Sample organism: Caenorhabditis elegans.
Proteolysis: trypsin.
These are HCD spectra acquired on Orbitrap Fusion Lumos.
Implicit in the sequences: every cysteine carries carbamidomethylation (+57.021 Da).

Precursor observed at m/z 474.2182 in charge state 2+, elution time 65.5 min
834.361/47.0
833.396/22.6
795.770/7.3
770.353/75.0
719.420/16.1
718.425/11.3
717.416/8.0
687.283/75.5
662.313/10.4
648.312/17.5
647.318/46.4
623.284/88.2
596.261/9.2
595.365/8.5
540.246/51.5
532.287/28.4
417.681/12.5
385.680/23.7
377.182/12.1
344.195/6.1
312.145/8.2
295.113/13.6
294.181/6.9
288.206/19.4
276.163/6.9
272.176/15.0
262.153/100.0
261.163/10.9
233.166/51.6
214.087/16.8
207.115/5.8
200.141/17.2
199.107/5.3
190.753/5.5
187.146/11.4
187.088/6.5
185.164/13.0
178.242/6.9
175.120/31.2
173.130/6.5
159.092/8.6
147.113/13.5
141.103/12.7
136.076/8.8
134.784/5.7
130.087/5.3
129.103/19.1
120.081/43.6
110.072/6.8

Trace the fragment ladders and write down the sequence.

Neutral mass 946.422 Da (precursor m/z 474.2182, 2+).

y series | from C-terminus | start H2O + H+ (19.018):
y1 175.120: +156.102 = R
y2 262.153: +87.033 = S
y3 377.182: +115.029 = D
y4 540.246: +163.064 = Y
y5 687.283: +147.037 = M(+15.99)
y6 834.361: +147.078 = F
Delta (MH+ - last y): 113.07 = L/I

This spectrum was matched to IFM(+15.99)YDSR, which has a computed mass of 946.422 Da. Note that the steps do not separate L from I.

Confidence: 0.99
Ion assignments: 120.081 is immonium F | 136.076 is immonium Y | 175.120 is y1 | 233.166 is a2 | 261.163 is b2 | 262.153 is y2 | 295.113 is FM(+15.99) internal | 377.182 is y3 | 385.680 is y6-CH4SO++ | 417.681 is y6++ | 540.246 is y4 | 623.284 is y5-CH4SO | 687.283 is y5 | 770.353 is y6-CH4SO | 834.361 is y6